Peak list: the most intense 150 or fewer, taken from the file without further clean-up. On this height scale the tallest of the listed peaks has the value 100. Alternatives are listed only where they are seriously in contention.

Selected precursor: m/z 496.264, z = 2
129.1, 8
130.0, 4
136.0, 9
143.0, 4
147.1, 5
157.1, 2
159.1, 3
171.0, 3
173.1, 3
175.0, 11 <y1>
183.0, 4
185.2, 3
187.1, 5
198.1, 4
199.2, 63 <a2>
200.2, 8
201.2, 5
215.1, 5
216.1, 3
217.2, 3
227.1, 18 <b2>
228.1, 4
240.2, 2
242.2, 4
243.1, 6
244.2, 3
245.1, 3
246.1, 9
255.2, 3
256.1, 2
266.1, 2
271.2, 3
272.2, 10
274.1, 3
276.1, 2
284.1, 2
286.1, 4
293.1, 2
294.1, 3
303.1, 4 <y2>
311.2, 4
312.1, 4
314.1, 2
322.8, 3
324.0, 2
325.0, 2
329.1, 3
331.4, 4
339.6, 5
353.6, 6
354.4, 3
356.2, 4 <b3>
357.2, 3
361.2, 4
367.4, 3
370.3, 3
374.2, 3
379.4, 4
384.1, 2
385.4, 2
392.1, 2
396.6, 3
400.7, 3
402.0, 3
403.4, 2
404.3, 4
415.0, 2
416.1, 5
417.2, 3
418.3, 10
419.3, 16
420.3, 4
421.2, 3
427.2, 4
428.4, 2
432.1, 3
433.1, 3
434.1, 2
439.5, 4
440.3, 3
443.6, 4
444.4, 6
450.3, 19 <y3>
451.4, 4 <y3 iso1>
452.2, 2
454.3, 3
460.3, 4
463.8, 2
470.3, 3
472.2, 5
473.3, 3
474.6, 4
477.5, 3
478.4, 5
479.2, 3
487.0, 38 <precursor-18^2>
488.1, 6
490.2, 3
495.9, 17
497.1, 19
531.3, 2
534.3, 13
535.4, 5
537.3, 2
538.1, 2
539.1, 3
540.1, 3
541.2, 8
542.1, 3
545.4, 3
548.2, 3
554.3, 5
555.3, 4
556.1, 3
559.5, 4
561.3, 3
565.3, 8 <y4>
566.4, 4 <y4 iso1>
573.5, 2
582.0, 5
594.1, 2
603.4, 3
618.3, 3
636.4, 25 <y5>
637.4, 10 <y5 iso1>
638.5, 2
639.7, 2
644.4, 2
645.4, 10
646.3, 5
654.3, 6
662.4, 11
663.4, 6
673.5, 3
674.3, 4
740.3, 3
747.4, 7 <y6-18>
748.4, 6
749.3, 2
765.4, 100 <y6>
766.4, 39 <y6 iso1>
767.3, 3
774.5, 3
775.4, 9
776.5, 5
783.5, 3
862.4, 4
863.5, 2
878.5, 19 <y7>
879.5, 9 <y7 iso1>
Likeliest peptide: IIEADFQR (confidence 0.99)
Modifications: none
Elemental formula: C44H70N12O14
Calculated mass: 990.5134 Da
Share of listed intensity explained: 41%
Bonds covered: 7 of 7
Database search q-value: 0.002
Precursor neutral mass: 990.513 Da
Order taken from the database: none

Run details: Peptides were produced with trypsin as the protease. The instrument in this experiment was Orbitrap Fusion; ions were fragmented by HCD. Fragments were measured at unit resolution, so match them within 0.5 m/z.